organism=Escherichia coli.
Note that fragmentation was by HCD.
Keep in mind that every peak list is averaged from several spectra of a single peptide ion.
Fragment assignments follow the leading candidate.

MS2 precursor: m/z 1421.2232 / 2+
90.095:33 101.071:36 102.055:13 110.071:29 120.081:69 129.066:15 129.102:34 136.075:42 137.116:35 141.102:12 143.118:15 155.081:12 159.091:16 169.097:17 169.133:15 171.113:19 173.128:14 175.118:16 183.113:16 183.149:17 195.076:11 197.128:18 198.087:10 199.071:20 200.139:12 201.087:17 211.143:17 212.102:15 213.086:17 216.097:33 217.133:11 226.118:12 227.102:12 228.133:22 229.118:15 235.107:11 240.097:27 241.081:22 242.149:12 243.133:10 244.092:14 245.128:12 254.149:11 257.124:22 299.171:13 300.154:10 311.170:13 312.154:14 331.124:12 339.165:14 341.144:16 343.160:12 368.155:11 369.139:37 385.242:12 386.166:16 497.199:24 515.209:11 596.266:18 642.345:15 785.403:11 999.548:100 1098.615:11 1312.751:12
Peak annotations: 385.242 (y3 +TVR[Label:13C(6)15N(4)]), 642.345 (y6 +AGE), 999.548 (y9 +PFL), 1098.615 (y10 +V), 1312.751 (y12 +TL), 515.209 (b4), 241.081 (b2-H2O), 369.139 (b3-H2O), 497.199 (b4-H2O), 596.266 (b5-H2O), 102.055 (a1), 242.149 (LAG internal), 299.171 (QVA internal), 300.154 (VAE internal), 368.155 (EQQ-H2O internal), 386.166 (EQQ internal), 101.071 (imm. Q), 120.081 (imm. F)
Candidate sequences:
1) EEQQVAESIALTDDTLVPFLAGETVR[Label:13C(6)15N(4)] - tentative, 60%